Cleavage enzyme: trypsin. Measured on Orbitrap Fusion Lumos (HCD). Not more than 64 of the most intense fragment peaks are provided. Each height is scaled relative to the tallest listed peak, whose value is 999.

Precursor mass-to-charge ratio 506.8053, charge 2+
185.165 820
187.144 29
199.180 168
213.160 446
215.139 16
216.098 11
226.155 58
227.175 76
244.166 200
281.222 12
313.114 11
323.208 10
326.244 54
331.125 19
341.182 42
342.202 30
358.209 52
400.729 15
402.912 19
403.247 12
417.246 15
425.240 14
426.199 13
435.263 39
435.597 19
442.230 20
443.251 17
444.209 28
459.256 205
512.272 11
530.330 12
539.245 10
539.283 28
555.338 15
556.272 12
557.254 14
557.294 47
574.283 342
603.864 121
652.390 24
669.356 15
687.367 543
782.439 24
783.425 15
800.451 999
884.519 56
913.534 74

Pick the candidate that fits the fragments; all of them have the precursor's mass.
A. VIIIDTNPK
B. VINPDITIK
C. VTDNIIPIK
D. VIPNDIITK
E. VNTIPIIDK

Answer: A
Totals of matched b and y ions: 10 for A, 5 for B, 1 for C, 5 for D and 1 for E.

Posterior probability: 99%
Fragment ions:
mz,ion
185.165,a2
199.180,internal II-CO
213.160,b2
216.098,internal TN
226.155,y2-H2O
227.175,internal II
244.166,y2
313.114,internal DTN-H2O
326.244,b3
331.125,internal DTN
341.182,y3-NH3
342.202,internal IID
358.209,y3
400.729,y7++
442.230,y4-NH3
443.251,internal IIDT
444.209,internal IDTN
459.256,y4
556.272,y5-H2O
557.254,y5-NH3
574.283,y5
669.356,y6-H2O
687.367,y6
782.439,y7-H2O
783.425,y7-NH3
800.451,y7
913.534,y8